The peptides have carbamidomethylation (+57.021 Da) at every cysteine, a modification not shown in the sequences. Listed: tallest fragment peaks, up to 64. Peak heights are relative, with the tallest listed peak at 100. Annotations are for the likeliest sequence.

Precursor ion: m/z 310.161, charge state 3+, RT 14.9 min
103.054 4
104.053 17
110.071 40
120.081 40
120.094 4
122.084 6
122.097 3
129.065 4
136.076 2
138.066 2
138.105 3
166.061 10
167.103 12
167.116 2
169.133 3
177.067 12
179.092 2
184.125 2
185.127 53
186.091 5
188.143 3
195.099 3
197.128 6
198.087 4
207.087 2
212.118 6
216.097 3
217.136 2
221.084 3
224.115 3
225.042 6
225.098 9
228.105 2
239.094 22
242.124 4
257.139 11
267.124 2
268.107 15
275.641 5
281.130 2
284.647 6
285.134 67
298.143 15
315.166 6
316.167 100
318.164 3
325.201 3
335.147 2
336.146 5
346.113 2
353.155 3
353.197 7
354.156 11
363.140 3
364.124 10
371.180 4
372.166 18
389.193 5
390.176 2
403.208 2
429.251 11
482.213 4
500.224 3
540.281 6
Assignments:
imm M 104.053
imm H 110.071
imm F 120.081
y1-H2O 167.116
y1 185.127
internal-SQ-H2O 198.087
internal-HS-H2O 207.087
internal-SQ 216.097
internal-HS 225.098
a2 257.139
b2-H2O 267.124
b2 285.134
y2 316.167
internal-HSQ-H2O 335.147
internal-HSQ 353.155
b3-H2O 354.156
b3 372.166
y3 429.251
b4-H2O 482.213
b4 500.224
y4-NH3 540.281
Peptide call: FHSQLMR[+10.0083]
Match confidence: 98%
Mods: a heavy SILAC label on R7
Elemental formula: C34[13C]6H63N9[15N]4O10S
Monoisotopic mass: 927.4624 Da
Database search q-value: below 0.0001
Protein: Signal recognition particle 9 kDa protein (SRP9, P49458)
Protein positions: 65-71
Neutral mass: 927.461 Da
Order not shown by the fragments: F1-H2

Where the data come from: Sample species: Homo sapiens. Recorded for this sample: strain: HEK293T; material: nuclear extract pull-down; extract: mononucleosome pull-down, in-gel digest; bait: H2AK119ub1 mononucleosome and unmodified H2A mononucleosome mixed. Protease used: trypsin. MS/MS on Q Exactive, fragmentation by HCD.